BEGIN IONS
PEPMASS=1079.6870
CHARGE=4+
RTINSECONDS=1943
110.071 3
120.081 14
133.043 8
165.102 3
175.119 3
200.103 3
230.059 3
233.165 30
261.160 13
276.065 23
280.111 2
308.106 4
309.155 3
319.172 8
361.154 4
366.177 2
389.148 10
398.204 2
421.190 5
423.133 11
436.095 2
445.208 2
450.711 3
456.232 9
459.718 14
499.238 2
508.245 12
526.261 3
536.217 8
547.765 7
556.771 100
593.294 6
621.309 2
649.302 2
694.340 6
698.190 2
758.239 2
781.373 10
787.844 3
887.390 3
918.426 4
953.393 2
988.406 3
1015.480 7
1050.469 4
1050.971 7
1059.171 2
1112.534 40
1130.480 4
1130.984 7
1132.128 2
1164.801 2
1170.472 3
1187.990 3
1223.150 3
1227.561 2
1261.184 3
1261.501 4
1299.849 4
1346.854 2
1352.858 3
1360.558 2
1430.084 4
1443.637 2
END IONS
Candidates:
1) LFC[+57.0215]DIC[+57.0215]DC[+57.0215]FDLHDTEDC[+57.0215]PTQAQMSEDPPHSTHHGSR	very strong
PTMs: carbamidomethylation on C3, carbamidomethylation on C6, carbamidomethylation on C8 and carbamidomethylation on C17 | Monoisotopic mass: 4314.7194 Da | Error: -0.1 ppm | Intensity explained: 89% | Bond coverage: 21 of 35 | Protein: CAP-Gly domain-containing linker protein 1 (CLIP1, P30622) | Position in protein: 1377-1412 | Measured neutral mass: 4314.719 Da | Order not shown by the fragments: L1-F2, C6-H12, D13-E15, P18-Q20, A21-Q22, S24-E25, G34-S35
Marked peaks:
| m/z | ion |
|---|---|
| 110.071 | imm H |
| 120.081 | imm F |
| 133.043 | imm C(cam) |
| 175.119 | y1 |
| 200.103 | internal-QA |
| 233.165 | a2 |
| 261.160 | b2 |
| 276.065 | internal-C[+57.0215]D |
| 280.111 | internal-FC[+57.0215]-CO |
| 308.106 | internal-FC[+57.0215] |
| 319.172 | y3 |
| 366.177 | internal-DLH |
| 389.148 | internal-C[+57.0215]DI |
| 398.204 | internal-PTQA |
| 421.190 | b3 |
| 423.133 | internal-FC[+57.0215]D |
| 436.095 | internal-C[+57.0215]DC[+57.0215] |
| 450.711 | y8-H2O²⁺ |
| 456.232 | y4 |
| 459.718 | y8²⁺ |
| 499.238 | y9-H2O²⁺ |
| 508.245 | y9²⁺ |
| 526.261 | internal-PTQAQ |
| 536.217 | b4 |
| 547.765 | y10-H2O²⁺ |
| 556.771 | y10²⁺ |
| 593.294 | y5 |
| 621.309 | a5 |
| 649.302 | b5 |
| 694.340 | y6 |
| 781.373 | y7 |
| 787.844 | y14²⁺ |
| 887.390 | y16²⁺ |
| 918.426 | y8 |
| 1015.480 | y9 |
| 1050.469 | y19²⁺ |
| 1050.971 | y19²⁺+i |
| 1112.534 | y10 |
| 1130.480 | y20²⁺ |
| 1130.984 | y20²⁺+i |
| 1187.990 | y21²⁺ |
| 1223.150 | y31³⁺ |
| 1227.561 | y11 |
| 1360.558 | y24²⁺ |
| 1443.637 | y13 |

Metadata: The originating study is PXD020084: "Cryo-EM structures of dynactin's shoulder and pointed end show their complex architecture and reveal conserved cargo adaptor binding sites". This sample is of Homo sapiens origin. Structural study of the dynactin complex combining cryo-EM with crosslinking mass spectrometry to build models of the shoulder and pointed end. Purified dynactin was crosslinked with BS3, digested, and crosslinked peptides were enriched by strong cation exchange and size exclusion chromatography fractionation before LC-MS/MS; crosslinks support subunit assignment. Sample conditions: run type: fraction series; material: purified dynactin complex from brain; treatment: BS3 crosslinking; dose: 1.5 mM BS3; time: 2 hours crosslinking at 4 °C; extract: peptide size exclusion crosslink enrichment; fraction: SEC fraction 10. The digesting enzyme was trypsin. What were the spectra measured on? Orbitrap Fusion Lumos.